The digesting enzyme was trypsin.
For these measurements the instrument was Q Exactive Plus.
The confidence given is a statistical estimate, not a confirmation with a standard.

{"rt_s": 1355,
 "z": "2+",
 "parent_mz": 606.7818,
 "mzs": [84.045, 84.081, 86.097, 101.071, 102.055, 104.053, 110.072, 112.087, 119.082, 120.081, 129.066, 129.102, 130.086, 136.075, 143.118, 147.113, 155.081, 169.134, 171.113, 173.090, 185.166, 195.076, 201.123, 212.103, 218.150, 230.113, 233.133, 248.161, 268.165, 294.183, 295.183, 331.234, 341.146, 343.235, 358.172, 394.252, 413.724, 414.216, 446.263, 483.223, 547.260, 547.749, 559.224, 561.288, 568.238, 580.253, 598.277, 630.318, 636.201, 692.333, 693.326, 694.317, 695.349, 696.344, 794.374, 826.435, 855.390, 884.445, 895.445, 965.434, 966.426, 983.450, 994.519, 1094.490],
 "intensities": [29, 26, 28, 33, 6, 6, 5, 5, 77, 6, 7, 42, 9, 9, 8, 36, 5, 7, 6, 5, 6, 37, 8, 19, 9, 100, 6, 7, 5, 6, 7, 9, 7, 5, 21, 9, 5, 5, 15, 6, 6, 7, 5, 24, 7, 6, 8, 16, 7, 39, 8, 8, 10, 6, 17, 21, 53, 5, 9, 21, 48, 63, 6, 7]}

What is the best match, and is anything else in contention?
TQQYMDDLAK - confident

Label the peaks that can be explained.
84.045 -> immonium Q-NH3, 84.081 -> immonium K-NH3, 86.097 -> immonium L/I, 101.071 -> immonium Q, 104.053 -> immonium M, 129.102 -> y1-H2O, 130.086 -> y1-NH3, 136.075 -> immonium Y, 147.113 -> y1, 201.123 -> y2-NH3, 212.103 -> b2-H2O, 218.150 -> y2, 230.113 -> b2, 331.234 -> y3, 341.146 -> b3-NH3, 358.172 -> b3, 446.263 -> y4, 483.223 -> y8-H2O^2+, 547.749 -> y9-NH3^2+, 561.288 -> y5, 692.333 -> y6, 855.390 -> y7, 965.434 -> y8-H2O, 966.426 -> y8-NH3, 983.450 -> y8, 1094.490 -> y9-NH3

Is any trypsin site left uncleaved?
No, none.

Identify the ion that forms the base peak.
Ion: b2. m/z: 230.113. Corresponds to the first 2 residues (TQ), charge 1+.

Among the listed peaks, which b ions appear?
b2 and b3.